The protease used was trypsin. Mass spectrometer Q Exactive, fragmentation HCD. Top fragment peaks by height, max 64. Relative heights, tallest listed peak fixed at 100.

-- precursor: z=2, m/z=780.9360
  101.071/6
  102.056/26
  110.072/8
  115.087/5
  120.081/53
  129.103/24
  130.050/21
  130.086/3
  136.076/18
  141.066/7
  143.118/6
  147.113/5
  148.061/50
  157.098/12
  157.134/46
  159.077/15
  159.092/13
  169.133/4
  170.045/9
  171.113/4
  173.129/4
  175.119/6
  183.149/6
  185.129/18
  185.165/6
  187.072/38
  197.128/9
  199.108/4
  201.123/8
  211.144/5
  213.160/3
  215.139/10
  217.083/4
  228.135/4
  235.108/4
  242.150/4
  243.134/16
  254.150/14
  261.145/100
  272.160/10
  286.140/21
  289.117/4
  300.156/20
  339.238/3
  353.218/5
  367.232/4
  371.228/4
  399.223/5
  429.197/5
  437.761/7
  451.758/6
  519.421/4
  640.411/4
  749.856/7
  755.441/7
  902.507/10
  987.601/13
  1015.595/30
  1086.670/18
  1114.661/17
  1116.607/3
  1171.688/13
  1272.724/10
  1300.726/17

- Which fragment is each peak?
  102.056 imm(E), 120.081 imm(F), 129.103 int(VG-CO), 130.050 y1-H2O, 148.061 y1, 157.098 int(VG), 157.134 a2, 159.077 int(GE-CO), 173.129 int(LS-CO), 185.129 b2, 185.165 int(LV-CO), 187.072 int(GE), 201.123 int(LS), 213.160 int(LV), 243.134 y2-H2O, 254.150 b3-H2O, 261.145 y2, 272.160 b3, 286.140 int(VGE), 300.156 int(GEL), 367.232 b4-H2O, 399.223 int(LVGE), 429.197 y4-H2O, 451.758 b8^2+, 640.411 b6, 755.441 b7, 902.507 b8, 987.601 a9, 1015.595 b9, 1086.670 a10, 1114.661 b10, 1171.688 b11, 1272.724 a12, 1300.726 b12

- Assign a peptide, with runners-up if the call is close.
  ALSLVRDFLVGELE
Match confidence: high

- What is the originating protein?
  Inosine triphosphate pyrophosphatase (BOX15_Mlig015606g2, A0A267GLP5), residues 182 to 195.

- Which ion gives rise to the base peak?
  It is y2 at m/z 261.145: the last 2 residues (LE), charge 1+.